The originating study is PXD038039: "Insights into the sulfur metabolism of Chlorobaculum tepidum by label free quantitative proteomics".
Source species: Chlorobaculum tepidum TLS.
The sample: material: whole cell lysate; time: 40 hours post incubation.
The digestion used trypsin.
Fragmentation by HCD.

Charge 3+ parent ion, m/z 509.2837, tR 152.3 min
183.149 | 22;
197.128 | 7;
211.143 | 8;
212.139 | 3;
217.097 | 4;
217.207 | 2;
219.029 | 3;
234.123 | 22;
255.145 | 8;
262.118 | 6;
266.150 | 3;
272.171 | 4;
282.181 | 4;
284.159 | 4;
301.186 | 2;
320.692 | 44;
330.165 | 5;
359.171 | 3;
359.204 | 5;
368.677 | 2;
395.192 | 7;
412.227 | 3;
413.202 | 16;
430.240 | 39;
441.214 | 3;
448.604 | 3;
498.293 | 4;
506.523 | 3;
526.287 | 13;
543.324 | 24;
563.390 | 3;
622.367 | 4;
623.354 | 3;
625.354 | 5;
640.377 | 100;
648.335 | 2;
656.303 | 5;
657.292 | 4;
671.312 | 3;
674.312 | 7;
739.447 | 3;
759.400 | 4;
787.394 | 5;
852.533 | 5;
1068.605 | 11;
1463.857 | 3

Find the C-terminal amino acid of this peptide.
That is arginine (R).

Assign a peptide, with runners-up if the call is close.
NFPVSELVPLASPR
Confidence: 99%

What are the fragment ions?
y2 +PR = 272.171 | y3 +S = 359.204 | y4 +A = 430.240 | y5 +L = 543.324 | y6 +P = 640.377 | y6^2 = 320.692 | y7 +V = 739.447 | y8 +L = 852.533 | y10 +SE = 1068.605 | b2 +NF = 262.118 | b3 +P = 359.171 | b6 +VSE = 674.312 | b7 +L = 787.394 | y2-17 = 255.145 | y4-18 = 412.227 | y6-18 = 622.367 | y6-17 = 623.354 | y10-17^2 = 526.287 | b4-17 = 441.214 | b6-18 = 656.303 | b6-17 = 657.292 | a2 = 234.123 | a7 = 759.400 | int. PL-28 = 183.149 | int. PV = 197.128 | int. PL = 211.143 | int. PVS-18 = 266.150 | int. PLA = 282.181 | int. PVS = 284.159 | int. SEL = 330.165 | int. PVSE = 413.202 | int. PVSELV = 625.354

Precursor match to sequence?
Against the calculated m/z of 509.2840, the error is -0.5 ppm.

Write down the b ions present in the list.
b2, b3, b6 and b7.

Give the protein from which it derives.
Aspartate-semialdehyde dehydrogenase (asd, Q8KB62), residues 30 to 43.